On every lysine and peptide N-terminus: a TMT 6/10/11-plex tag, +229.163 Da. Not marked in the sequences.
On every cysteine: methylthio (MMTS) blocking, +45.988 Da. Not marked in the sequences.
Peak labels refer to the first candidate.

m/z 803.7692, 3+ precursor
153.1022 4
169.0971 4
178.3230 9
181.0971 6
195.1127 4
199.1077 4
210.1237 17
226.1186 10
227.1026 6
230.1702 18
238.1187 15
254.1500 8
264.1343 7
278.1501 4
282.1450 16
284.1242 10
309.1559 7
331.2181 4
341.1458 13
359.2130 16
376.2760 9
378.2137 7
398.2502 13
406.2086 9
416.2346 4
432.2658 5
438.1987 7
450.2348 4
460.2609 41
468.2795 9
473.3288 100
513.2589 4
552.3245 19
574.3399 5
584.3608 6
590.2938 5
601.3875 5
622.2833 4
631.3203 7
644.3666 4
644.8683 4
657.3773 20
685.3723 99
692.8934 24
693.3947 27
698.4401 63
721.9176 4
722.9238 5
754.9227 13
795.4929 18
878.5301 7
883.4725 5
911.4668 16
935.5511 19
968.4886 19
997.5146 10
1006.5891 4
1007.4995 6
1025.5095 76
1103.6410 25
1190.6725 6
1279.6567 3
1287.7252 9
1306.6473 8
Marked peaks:
| m/z | ion |
|---|---|
| 473.3288 | y2 |
| 685.3723 | b4 |
| 1025.5095 | b8 |
| 698.4401 | y4 |
| 460.2609 | b2 |
| 693.3947 | y12 2+ isotope |
| 1103.6410 | y9 |
| 692.8934 | y12 2+ |
| 657.3773 | a4 |
| 935.5511 | y7 |
| 552.3245 | y9 2+ |
| 968.4886 | b7 |
| 795.4929 | y5 |
| 230.1702 | cleaved tag |
| 282.1450 | internal PPS |
| 359.2130 | b1 |
| 911.4668 | b6 |
| 238.1187 | internal GT[Dehydrated]P |
| 341.1458 | internal PEGG |
| 398.2502 | y5 2+ |
| 284.1242 | internal PEG |
| 997.5146 | a8 |
| 226.1186 | internal PQ |
| 468.2795 | y7 2+ |
| 406.2086 | internal T[Dehydrated]PPQ |
| 1287.7252 | y11 |
| 376.2760 | y1 |
| 1306.6473 | b11 |
| 264.1343 | internal PPS-H2O |
| 438.1987 | internal PEGGP |
| 309.1559 | internal GGPP |
| 878.5301 | y6 |
| 1007.4995 | b8-H2O |
| 181.0971 | internal T[Dehydrated]P |
| 227.1026 | internal PE |
| 584.3608 | y3-NH3 |
| 1190.6725 | y10 |
| 432.2658 | a2 |
| 883.4725 | a6 |
| 601.3875 | y3 |
| 331.2181 | a1 |
| 450.2348 | internal PPSPA |
| 278.1501 | internal T[Dehydrated]PP |
| 644.8683 | y11 2+ isotope |
| 644.3666 | y11 2+ |
| 195.1127 | internal PP |
| 199.1077 | internal TP |
| 153.1022 | internal T[Dehydrated]P-CO |
| 169.0971 | internal PA |
| 1006.5891 | y8 |
Likeliest peptide: ETPQPEGGPPSPAGT[Dehydrated]PPQPK (confidence 0.90)
Calculated monoisotopic mass: 2408.2742 Da; Precursor error: +4.8 ppm; Bond coverage: 17 of 19; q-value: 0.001; Protein: Junctophilin-2 (Jph2, Q9ET78); Residues: 469-488; Species: Mus musculus; Observed mass: 2408.286 Da; Residues whose order the peaks leave open: P3-Q4, P5-E6

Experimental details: Taxon: Mus musculus. Experimental condition: strain: C57BL/6J; material: quadriceps muscle; extract: TiO2 phosphopeptide enrichment (acetyl-lysine flow-through); sex: male; mixed groups: young, aged, aged + Corylin, pooled reference. Proteolytic enzyme: trypsin. Instrument used: Orbitrap Fusion Lumos.